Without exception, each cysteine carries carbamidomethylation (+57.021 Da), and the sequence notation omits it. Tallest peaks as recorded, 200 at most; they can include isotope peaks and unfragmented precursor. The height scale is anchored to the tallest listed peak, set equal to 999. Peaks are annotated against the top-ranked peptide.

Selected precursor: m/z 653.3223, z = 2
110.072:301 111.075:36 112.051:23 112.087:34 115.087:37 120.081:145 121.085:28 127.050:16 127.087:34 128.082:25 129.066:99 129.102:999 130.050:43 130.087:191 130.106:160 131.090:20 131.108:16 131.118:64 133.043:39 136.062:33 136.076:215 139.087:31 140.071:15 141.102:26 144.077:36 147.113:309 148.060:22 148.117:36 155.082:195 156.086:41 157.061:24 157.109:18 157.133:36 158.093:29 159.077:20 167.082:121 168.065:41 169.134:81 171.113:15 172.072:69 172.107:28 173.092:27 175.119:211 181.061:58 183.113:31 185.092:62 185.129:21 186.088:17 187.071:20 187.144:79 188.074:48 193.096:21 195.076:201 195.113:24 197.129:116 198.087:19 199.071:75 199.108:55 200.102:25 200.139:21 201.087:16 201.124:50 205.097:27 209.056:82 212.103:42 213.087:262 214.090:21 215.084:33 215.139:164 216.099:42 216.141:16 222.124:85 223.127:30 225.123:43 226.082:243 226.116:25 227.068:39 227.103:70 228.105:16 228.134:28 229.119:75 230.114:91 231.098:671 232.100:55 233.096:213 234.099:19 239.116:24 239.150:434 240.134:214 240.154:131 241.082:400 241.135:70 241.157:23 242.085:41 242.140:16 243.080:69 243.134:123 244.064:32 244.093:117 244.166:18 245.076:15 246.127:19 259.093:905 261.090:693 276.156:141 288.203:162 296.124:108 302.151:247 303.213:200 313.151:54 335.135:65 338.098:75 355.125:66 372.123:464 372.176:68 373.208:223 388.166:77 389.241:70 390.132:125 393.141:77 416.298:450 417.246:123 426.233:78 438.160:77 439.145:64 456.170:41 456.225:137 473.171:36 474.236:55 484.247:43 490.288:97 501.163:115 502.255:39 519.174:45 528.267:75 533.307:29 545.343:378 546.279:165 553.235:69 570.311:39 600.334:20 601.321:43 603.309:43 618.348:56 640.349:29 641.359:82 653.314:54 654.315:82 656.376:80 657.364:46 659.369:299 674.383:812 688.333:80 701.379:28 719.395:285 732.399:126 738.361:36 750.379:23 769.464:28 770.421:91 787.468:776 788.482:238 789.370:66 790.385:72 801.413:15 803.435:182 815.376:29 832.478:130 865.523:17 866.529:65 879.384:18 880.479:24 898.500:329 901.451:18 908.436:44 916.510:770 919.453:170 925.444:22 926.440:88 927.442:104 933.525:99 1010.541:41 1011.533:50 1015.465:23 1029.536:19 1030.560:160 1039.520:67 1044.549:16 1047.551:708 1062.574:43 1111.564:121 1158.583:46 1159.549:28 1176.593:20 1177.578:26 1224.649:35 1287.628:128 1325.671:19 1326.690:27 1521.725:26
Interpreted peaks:
| m/z | ion |
|---|---|
| 112.087 | imm R-17 |
| 129.102 | y1-18 |
| 130.087 | y1-17 |
| 130.106 | y1-18 13C |
| 131.090 | y1-17 13C |
| 131.108 | y1-18 13C2 |
| 147.113 | y1 |
| 148.117 | y1 13C |
| 215.139 | internal EL-28 |
| 216.141 | internal EL-28 13C |
| 225.123 | internal EL-18 |
| 231.098 | a2 |
| 232.100 | a2 13C |
| 233.096 | internal EM-28 |
| 234.099 | internal EM-28 13C |
| 241.082 | b2-18 |
| 242.085 | b2-18 13C |
| 243.080 | internal EM-18 |
| 243.134 | internal EL |
| 259.093 | b2 |
| 261.090 | internal EM |
| 303.213 | y2 |
| 372.123 | b3-18 |
| 372.176 | internal ELE |
| 390.132 | b3 |
| 416.298 | y3 |
| 501.163 | b4-18 |
| 519.174 | b4 |
| 545.343 | y4 |
| 656.376 | y5-18 |
| 674.383 | y5 |
| 769.464 | y6-18 |
| 787.468 | y6 |
| 898.500 | y7-18 |
| 916.510 | y7 |
| 1029.536 | y8-18 |
| 1047.551 | y8 |
| 1158.583 | y9-18 |
| 1176.593 | y9 |
Interpretation: EEMELEEIRK
Confidence: 0.50
Other possibilities: EEMELEELRK - 0.50
Mass alone cannot separate the I and L versions.
Neutral mass: 1304.630 Da

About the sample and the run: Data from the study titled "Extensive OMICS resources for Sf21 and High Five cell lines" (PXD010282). The study's record names Spodoptera frugiperda and Trichoplusia ni. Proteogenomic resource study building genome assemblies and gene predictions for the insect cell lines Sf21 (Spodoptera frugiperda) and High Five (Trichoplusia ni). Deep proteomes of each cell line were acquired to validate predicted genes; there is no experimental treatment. The sample: strain: Sf21; material: cells; extract: tryptic peptides, high pH reversed-phase prefractionated; method: MaxQuant Andromeda peak list, HCD FTMS. Cleaved with trypsin. Multiply charged fragments may be listed at their singly charged m/z, since the data were charge-deconvoluted.